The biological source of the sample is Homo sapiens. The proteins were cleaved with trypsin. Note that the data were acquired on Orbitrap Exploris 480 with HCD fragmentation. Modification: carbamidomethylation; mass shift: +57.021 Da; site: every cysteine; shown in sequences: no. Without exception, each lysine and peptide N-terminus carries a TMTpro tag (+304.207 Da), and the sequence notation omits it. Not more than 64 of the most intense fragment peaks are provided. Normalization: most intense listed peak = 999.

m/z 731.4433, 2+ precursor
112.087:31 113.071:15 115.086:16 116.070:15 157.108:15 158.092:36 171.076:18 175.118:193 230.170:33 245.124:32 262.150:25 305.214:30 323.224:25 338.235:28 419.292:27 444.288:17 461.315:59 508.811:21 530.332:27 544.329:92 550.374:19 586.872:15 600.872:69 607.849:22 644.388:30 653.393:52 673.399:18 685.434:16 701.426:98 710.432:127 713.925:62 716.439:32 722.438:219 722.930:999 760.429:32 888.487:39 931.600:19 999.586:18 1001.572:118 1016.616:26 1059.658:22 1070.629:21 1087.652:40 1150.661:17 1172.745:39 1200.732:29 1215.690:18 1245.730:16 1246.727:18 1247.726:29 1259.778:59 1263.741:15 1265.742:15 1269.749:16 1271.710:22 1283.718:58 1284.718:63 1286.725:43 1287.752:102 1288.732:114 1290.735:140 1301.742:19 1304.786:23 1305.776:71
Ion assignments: y1 175.12 | y2 262.15 | y7 673.40 | y8 760.43 | y9 888.49 | y10 1001.57 | b1 461.32 | b7 1016.62 | b7++ 508.81 | b8 1087.65 | b8++ 544.33 | b9 1200.73 | b9++ 600.87 | b10++ 644.39 | y1-H2O 157.11 | y1-NH3 158.09 | y2-NH3 245.12 | b3-NH3 685.43 | b7-NH3 999.59 | b8-NH3 1070.63 | b10-H2O 1269.75 | a8 1059.66 | a9 1172.75 | parent-H2O++ 722.44 | parent-NH3++ 722.93 | imm R-NH3 112.09 | tag ion 305.21
Best match: RIQSGLGALSR
Reliability: 99%
Alternatives: none
Modified residues: only the fixed ones; Molecular formula: C56[13C]7H113N19[15N]2O18; Calculated mass: 1460.8748 Da; Explained intensity: 60%; Cleavages seen: 8 of 10; Organism: Homo sapiens; Residues whose order the peaks leave open: G5-G7